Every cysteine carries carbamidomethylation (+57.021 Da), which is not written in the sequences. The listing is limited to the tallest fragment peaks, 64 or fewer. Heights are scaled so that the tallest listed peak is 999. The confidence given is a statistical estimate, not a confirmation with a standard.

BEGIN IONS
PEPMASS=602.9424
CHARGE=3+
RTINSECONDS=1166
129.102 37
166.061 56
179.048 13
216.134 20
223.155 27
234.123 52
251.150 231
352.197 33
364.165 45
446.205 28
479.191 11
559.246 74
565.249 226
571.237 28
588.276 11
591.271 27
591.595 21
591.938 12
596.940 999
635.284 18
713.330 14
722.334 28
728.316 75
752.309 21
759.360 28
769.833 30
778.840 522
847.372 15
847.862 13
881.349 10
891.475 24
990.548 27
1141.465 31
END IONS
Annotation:
y3 364.165
y4 479.191
y6 752.309
y7 881.349
y9 1141.465
y9^2 571.237
y10^2 635.284
y12^2 728.316
y13^2 778.840
y14^2 847.372
y14^3 565.249
b2 251.150
b3 352.197
b12^2 722.334
y1-18 129.102
y13-18^2 769.833
b12-18^2 713.330
a2 223.155
precursor-18^3 596.940
Putative IDs:
  IHTGEKPYECIDCGK	almost certain
Mass error: -1.3 ppm
Intensity explained: 86%
Backbone bonds with an ion: 9 of 14
Measured neutral mass: 1805.805 Da

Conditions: Conditions of this sample: run type: standard. These are HCD spectra. Sample: chemically synthesised peptides.